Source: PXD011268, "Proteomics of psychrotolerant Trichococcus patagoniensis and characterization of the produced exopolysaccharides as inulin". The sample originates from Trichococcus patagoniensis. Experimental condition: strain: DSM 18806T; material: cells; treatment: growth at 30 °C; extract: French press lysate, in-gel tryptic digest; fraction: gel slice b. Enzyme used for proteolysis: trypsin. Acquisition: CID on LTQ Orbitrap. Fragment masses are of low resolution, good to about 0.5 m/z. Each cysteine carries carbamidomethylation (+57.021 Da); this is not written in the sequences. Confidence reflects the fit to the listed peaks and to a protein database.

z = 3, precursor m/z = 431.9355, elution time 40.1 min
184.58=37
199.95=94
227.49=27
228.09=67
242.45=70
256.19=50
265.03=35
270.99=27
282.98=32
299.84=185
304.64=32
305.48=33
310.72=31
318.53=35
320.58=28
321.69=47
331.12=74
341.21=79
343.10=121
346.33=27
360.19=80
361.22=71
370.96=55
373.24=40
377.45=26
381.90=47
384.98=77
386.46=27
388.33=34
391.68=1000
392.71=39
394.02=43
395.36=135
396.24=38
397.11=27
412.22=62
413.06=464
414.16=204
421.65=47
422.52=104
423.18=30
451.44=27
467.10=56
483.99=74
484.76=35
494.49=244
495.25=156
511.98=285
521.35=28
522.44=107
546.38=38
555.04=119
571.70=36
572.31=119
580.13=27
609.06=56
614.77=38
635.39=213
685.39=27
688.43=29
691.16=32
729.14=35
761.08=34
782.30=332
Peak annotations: 331.12 -> y3 | 572.31 -> y6 | 685.39 -> y7 | 343.10 -> y7++ | 782.30 -> y8 | 391.68 -> y8++ | 413.06 -> b5 | 511.98 -> b6 | 199.95 -> y2-H2O | 555.04 -> y12++ or y6-NH3
Peptide candidates:
- ALGNGVPIGALLAK (very strong)
Modified residues: none
Formula: C59H104N16O16
Precursor mass error: +2.4 ppm
Explained intensity: 44%
Bond coverage: 5 of 13
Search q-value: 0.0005
Protein's organism: Trichococcus patagoniensis
Stretches of unproven order: A1-G5, G9-L11, L12-K14